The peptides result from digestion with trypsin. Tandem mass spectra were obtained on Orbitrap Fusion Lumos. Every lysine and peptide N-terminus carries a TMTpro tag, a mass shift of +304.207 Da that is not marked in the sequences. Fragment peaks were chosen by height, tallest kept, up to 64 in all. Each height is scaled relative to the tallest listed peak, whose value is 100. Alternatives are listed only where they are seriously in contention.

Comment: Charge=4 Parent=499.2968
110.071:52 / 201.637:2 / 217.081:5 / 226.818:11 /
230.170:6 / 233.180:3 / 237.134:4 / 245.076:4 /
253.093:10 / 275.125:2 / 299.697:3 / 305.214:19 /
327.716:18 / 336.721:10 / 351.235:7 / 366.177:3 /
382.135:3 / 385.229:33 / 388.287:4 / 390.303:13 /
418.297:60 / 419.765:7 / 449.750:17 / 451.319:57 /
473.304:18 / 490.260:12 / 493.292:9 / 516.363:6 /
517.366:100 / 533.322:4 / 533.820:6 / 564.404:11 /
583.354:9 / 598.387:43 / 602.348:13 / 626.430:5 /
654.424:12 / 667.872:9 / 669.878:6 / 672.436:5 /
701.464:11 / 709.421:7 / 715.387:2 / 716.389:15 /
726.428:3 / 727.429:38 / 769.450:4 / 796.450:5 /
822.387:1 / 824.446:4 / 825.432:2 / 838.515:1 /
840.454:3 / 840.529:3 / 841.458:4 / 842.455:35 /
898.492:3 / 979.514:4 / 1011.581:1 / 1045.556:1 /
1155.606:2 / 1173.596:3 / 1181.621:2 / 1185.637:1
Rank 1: PAENIVEVHHLK
Probability correct: 99%
Competing matches: n/a
PTMs: only the fixed ones; Precursor error: -1.2 ppm; Intensity explained: 30%; Cleavages seen: 9 of 11; Order taken from the database: P1-A2, E7-V8
What each peak is:
imm(H)	110.071
cleaved tag	305.214
y(3)²⁺	351.235
internal EVH	366.177
y(4)²⁺	419.765
y(1)	451.319
b(2)	473.304
y(6)²⁺	533.820
y(2)	564.404
y(7)²⁺	583.354
b(3)	602.348
y(3)	701.464
b(4)	716.389
y(4)	838.515